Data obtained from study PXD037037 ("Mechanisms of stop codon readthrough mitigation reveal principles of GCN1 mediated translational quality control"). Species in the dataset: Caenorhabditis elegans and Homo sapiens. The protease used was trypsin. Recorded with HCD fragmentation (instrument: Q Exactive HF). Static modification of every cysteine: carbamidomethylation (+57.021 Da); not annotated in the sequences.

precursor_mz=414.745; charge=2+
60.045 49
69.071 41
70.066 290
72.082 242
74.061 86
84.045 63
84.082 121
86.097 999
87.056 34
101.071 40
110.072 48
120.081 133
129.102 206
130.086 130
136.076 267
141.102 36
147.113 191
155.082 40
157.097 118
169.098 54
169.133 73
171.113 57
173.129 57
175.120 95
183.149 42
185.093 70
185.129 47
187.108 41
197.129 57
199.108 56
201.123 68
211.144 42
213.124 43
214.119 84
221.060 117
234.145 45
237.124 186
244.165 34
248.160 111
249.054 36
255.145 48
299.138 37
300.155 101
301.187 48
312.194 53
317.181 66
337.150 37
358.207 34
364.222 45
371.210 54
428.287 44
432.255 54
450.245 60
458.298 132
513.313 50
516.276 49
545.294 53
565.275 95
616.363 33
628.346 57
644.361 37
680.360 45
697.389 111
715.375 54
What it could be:
1. TPTTPLAK	95%
PTMs: none
Calculated mass: 827.4753 Da
Matched intensity: 41%
Protein match: Phosphotransferase (hxk-2, Q9XU15)
Protein positions: 28-35
Organism: Caenorhabditis elegans
Observed mass: 827.475 Da
Annotated peaks: {"86.097": "imm(L/I)", "70.066": "imm(P)", "129.102": "y1-18", "147.113": "y1", "130.086": "y1-17", "84.082": "imm(K-17)", "300.155": "b3", "74.061": "a1", "201.123": "y2-17", "171.113": "a2", "199.108": "b2", "312.194": "internal-TPL", "364.222": "y7^2+", "428.287": "y4"}